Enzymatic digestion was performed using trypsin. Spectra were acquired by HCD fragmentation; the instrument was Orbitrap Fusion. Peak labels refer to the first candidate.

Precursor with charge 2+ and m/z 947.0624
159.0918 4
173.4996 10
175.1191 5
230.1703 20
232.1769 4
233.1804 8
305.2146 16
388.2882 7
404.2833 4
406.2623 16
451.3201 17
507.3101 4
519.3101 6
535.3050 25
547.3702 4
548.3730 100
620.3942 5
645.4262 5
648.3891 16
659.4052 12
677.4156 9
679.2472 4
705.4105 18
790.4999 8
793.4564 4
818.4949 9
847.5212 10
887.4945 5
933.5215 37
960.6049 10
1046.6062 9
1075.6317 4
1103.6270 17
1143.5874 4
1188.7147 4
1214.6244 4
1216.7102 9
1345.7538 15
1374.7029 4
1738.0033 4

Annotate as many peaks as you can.
y1 +K(+304.21) 451.3201, y2 +P 548.3730, y3 +E 677.4156, y4 +L 790.4999, y5 +G 847.5212, y6 +L 960.6049, y7 +D 1075.6317, y8 +L 1188.7147, b1 +(+304.21)-T 406.2623, b2 +E 535.3050, b3 +L 648.3891, b4 +G 705.4105, b5 +L 818.4949, b6 +D 933.5215, b7 +L 1046.6062, b8 +G 1103.6270, b9 +L 1216.7102, b10 +E 1345.7538, y3-H2O 659.4052, a2 507.3101, a3 620.3942, whole tag 305.2146

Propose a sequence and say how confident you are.
(+304.21)-TELGLDLGLEPK(+304.21)
Reliability: near certain, 99%

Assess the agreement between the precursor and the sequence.
The calculated m/z equals 947.0631; accordingly, the error equals -0.7 ppm.